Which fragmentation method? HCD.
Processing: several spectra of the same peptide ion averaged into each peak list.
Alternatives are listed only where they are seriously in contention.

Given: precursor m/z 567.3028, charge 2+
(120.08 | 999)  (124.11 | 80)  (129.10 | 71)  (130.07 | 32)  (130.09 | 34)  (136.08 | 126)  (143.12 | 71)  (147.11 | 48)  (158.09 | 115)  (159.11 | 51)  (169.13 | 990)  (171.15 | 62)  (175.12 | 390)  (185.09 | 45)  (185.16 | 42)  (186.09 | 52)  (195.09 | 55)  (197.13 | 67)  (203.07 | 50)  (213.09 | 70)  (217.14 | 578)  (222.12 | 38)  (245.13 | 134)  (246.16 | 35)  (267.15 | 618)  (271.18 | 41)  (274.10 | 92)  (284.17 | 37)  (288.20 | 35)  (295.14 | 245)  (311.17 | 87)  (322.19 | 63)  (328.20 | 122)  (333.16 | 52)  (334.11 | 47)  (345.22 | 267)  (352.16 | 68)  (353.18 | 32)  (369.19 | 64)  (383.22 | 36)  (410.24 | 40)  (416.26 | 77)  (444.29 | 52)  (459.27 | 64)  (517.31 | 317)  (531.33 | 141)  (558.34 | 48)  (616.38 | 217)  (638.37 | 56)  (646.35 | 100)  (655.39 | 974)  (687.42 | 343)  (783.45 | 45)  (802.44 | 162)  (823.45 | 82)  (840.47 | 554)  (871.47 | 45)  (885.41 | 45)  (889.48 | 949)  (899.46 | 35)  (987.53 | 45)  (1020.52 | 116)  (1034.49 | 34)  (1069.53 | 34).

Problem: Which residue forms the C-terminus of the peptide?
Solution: It is arginine (R).

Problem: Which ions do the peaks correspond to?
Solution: {"175.12": "y1 +R", "288.20": "y2 +L", "345.22": "y3 +G", "416.26": "y4 +A", "517.31": "y5 +T", "616.38": "y6 +V", "687.42": "y7 +A", "802.44": "y8 +D", "889.48": "y9 +S", "1020.52": "y10 +M", "245.13": "b2 +LM", "158.09": "y1-17", "271.18": "y2-17", "328.20": "y3-17", "871.47": "y9-18", "217.14": "a2", "274.10": "internal SDA", "334.11": "internal MSD"}

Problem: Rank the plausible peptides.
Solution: LMSDAVTAGLR
Confidence in the match: 99%